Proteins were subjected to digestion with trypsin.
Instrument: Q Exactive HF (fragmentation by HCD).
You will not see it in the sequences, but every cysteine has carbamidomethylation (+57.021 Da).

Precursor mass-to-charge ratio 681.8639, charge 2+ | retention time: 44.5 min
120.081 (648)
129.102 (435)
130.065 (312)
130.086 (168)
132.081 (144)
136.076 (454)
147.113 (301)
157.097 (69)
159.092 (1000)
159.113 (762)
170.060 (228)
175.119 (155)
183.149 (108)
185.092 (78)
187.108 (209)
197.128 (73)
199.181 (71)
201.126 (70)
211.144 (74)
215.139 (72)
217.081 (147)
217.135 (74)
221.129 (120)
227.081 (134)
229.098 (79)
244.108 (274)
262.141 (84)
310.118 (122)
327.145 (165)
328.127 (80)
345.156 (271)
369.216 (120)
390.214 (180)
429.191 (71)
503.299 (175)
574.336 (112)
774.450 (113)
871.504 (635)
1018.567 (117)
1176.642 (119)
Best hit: WGTFPSLALGWK (confidence 0.99)
Mods: none; Formula: C68H95N15O15; Precursor mass error: +0.0 ppm; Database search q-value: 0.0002
Annotation: 120.081: imm F, 129.102: y1-H2O, 130.086: y1-NH3, 147.113: y1, 157.097: int PS-CO, 159.092: imm W, 185.092: int PS, 244.108: b2, 327.145: b3-H2O, 345.156: b3, 369.216: int PSLA, 390.214: y3, 503.299: y4, 574.336: y5, 774.450: y7, 871.504: y8, 1018.567: y9, 1176.642: y11